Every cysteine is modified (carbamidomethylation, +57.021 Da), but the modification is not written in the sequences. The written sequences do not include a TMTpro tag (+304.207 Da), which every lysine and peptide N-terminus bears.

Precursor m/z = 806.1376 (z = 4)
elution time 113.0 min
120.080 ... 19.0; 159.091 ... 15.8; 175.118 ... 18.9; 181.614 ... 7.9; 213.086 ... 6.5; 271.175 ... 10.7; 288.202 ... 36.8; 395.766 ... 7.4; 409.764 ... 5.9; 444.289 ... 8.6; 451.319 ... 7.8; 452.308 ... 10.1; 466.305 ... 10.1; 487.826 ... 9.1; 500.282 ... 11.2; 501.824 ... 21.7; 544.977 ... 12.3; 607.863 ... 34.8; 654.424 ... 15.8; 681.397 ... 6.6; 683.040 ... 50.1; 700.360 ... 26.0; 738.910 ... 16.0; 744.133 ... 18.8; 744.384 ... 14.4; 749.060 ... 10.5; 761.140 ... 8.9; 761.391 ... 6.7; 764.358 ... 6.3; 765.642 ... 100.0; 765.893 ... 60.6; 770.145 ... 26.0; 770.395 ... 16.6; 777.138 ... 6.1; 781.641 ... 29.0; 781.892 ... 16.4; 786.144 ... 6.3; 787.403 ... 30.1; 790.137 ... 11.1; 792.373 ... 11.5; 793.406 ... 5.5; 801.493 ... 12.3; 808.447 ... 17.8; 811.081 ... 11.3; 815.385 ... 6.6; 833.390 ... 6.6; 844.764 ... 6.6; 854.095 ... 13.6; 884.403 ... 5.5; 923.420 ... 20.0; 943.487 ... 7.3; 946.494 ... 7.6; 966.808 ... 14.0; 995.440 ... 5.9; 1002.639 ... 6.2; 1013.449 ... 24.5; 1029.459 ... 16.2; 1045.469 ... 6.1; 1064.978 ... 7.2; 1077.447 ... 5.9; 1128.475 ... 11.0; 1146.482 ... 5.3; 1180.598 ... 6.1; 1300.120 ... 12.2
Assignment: RPLFLAPDFDRWLDES(ph)DAEM(ox)ELR 0.99
Molecular formula: C134[13C]7H215N34[15N]2O46PS
Monoisotopic mass: 3220.5225 Da
Error: -0.4 ppm
Matched intensity: 43%
Backbone bonds with an ion: 11 of 22
Observed mass: 3220.521 Da
Peak identities: b14+++ 683.04, y2 288.20, b8++ 607.86, parent-H3PO4++++ 781.64, y6-CH4SO 700.36, b6++ 501.82, imm. F 120.08, y1 175.12, b11-NH3++ 808.45, parent-H3PO4++++ M+1 781.89, b10++ 738.91, imm. W 159.09, b3-NH3 654.42, b11+++ 544.98, b4-NH3 801.49, y4-CH4SO 500.28, parent-CH4SO++++ 790.14, y2-NH3 271.18, b5++ 466.31, y7-CH4SO 815.39, b9++ 681.40, y6 764.36, b6 1002.64, b17-H3PO4++ 1180.60, b4++ 409.76, y9-H3PO4 1077.45

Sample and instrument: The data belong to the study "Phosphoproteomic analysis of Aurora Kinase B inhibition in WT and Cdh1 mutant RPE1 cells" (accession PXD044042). The sample analysed here came from Homo sapiens. Sample conditions: strain: RPE1; material: cells; tmt mix: wild type and Cdh1 mutant, barasertib and untreated. Enzymatic digestion was performed using trypsin. The spectra come from Orbitrap Eclipse, and fragmentation was by HCD.